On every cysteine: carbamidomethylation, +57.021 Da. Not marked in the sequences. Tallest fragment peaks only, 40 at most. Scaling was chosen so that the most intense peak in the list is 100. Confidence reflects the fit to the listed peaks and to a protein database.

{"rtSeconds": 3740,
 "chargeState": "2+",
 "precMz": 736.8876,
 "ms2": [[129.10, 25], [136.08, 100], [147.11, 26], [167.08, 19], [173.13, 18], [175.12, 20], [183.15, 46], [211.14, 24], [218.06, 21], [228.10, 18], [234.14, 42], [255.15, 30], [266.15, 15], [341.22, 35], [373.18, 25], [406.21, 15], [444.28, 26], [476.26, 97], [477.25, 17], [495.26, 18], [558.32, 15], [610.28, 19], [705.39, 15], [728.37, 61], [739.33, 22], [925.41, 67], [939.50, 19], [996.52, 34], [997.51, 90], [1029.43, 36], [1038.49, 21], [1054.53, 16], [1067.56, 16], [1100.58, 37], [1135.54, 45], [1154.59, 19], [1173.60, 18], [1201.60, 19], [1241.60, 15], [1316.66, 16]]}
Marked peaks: {"y1": 175.12, "y2-NH3": 255.15, "b3": 373.18, "y4": 476.26, "prec-NH3++": 728.37, "b8": 997.51, "b9": 1054.53, "y9": 1100.58, "a10": 1173.60, "b10": 1201.60, "y11": 1316.66}
What it could be:
* RSEPWLLDGFPR [secure, 99%]
Modified residues: none
Calculated monoisotopic mass: 1471.7572 Da
Intensity explained: 35%
Protein's organism: Zalophus californianus
Measured neutral mass: 1471.761 Da
Apparently also in the isolation window: SSYPIWEDFNSK (2+), giving y1 147.11, y2 234.14, y4 495.26, y5 610.28, y6 739.33, y7 925.41, y8 1038.49, y9 1135.54

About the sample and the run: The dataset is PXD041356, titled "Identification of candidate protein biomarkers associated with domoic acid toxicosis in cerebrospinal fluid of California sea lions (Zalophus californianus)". Material from Zalophus californianus was analysed. Sample details: material: cerebrospinal fluid; setting: stranded animals in rehabilitation, collected post-mortem. The peptides result from digestion with trypsin. Run on Orbitrap Fusion Lumos.